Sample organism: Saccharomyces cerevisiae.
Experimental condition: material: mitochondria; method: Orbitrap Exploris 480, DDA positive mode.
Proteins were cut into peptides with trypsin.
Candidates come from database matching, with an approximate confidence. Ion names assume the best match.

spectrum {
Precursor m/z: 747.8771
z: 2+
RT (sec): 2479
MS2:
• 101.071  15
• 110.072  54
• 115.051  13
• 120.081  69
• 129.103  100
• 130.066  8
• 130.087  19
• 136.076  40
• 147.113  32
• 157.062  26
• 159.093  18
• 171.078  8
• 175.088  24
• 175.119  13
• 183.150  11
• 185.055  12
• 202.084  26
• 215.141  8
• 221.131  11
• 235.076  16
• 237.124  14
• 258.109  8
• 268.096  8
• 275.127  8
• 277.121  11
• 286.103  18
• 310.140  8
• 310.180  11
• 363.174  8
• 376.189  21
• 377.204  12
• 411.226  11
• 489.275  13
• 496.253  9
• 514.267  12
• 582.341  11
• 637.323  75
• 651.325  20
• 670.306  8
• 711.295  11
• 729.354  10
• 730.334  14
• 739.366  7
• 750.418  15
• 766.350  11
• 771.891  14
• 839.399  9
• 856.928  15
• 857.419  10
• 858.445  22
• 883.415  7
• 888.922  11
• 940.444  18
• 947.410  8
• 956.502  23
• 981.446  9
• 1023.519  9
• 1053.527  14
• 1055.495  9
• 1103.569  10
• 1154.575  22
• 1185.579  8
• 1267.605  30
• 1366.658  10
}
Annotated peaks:
| m/z | ion |
|---|---|
| 147.113 | y1+ |
| 310.180 | y2+ |
| 411.226 | y3+ |
| 637.323 | y5+ |
| 1023.519 | y8+ |
| 1366.658 | y11+ |
| 858.445 | b7+ |
| 1185.579 | b10+ |
| 129.103 | y1-H2O+ |
| 130.087 | y1-NH3+ |
| 739.366 | precursor-NH3++ |
| 136.076 | imm Y |
| 159.093 | imm W |
Call: KVDESWLPETYK 0.99
Modifications: none | Calculated monoisotopic mass: 1493.7402 Da | Mass error: -0.4 ppm | Source protein: Increased recombination centers protein 22 (IRC22, P40006) | Residues: 213-224 | Taxon: Saccharomyces cerevisiae | Measured neutral mass: 1493.740 Da